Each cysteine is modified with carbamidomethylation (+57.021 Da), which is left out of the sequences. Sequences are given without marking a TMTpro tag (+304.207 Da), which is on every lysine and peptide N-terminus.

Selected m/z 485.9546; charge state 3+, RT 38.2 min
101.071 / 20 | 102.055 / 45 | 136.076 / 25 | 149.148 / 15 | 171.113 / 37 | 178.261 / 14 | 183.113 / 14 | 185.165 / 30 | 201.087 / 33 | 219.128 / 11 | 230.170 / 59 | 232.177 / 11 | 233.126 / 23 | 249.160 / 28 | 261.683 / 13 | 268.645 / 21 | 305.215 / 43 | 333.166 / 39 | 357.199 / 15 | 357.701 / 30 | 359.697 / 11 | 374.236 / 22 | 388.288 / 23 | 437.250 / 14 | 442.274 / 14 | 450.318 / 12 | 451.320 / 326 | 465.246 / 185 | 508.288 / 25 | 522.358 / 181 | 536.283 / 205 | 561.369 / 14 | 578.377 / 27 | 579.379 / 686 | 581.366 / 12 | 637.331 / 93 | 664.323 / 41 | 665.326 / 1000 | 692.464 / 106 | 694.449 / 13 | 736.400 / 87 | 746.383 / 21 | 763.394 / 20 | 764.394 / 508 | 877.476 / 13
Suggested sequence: CAEVIGAK 99%
Modifications: only the fixed ones | Calculated mass: 1454.8412 Da | Precursor error: +0.5 ppm | Matched intensity: 87% | Source protein: Isoleucine--tRNA ligase, mitochondrial (Iars2, Q8BIJ6) | Protein's organism: Mus musculus
What each peak is: 102.055 is imm E, 171.113 is int. IG, 201.087 is int. AE, 261.683 is y2(2+), 305.215 is intact tag, 437.250 is a1, 451.320 is y1, 465.246 is b1, 508.288 is a2, 522.358 is y2, 536.283 is b2, 561.369 is y3-H2O, 579.379 is y3, 637.331 is a3, 665.326 is b3, 692.464 is y4, 736.400 is a4, 746.383 is b4-H2O, 764.394 is b4, 877.476 is b5

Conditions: Organism: Mus musculus. Recorded for this sample: material: heart. Protein cleavage by trypsin. Acquisition: HCD on Orbitrap Fusion Lumos.